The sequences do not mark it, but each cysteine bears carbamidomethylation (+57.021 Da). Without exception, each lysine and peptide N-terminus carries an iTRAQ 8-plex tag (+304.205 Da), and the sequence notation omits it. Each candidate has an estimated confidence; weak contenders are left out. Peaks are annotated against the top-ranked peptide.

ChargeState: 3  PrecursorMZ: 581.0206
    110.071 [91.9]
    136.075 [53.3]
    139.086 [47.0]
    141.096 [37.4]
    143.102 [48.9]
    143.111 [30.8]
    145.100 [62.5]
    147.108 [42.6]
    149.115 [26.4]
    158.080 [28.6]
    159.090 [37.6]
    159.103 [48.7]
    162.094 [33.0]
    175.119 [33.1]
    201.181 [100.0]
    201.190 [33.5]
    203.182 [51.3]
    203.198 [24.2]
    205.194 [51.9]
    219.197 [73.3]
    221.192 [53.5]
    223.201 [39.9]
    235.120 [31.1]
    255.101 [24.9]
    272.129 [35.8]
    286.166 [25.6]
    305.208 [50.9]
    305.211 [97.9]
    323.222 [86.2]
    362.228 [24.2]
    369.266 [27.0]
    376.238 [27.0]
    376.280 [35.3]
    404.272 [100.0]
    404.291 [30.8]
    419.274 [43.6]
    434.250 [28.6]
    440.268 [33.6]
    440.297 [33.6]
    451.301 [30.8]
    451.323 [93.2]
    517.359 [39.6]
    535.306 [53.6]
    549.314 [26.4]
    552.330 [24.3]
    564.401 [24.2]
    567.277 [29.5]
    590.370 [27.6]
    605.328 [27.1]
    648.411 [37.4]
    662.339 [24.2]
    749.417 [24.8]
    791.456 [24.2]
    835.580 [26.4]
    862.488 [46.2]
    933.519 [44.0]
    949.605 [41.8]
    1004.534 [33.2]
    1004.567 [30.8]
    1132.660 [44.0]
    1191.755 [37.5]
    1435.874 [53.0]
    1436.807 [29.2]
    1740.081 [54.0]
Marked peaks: 175.119 = y1, 369.266 = b1++, 440.297 = b3++, 549.314 = y4, 791.456 = y6, 862.488 = y7, 933.519 = y8, 1004.567 = y9, 1435.874 = b8-NH3
Suggested sequence: KAAALEFLNR
How sure: 90%
Elemental formula: C65[13C]14H133N21[15N]2O20 | Monoisotopic mass: 1740.0508 Da | Precursor mass error: -6.2 ppm | Share of listed intensity explained: 12% | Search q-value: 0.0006 | Species: Felis catus | Measured neutral mass: 1740.040 Da | Order not fixed by the main ion series: L5-E6, F7-N9

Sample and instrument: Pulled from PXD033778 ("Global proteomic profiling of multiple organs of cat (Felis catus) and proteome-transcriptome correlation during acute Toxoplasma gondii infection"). Sample origin: Felis catus. Experimental condition: time: 7 days post-infection. Proteolysis was carried out with trypsin. MS used: TripleTOF 5600.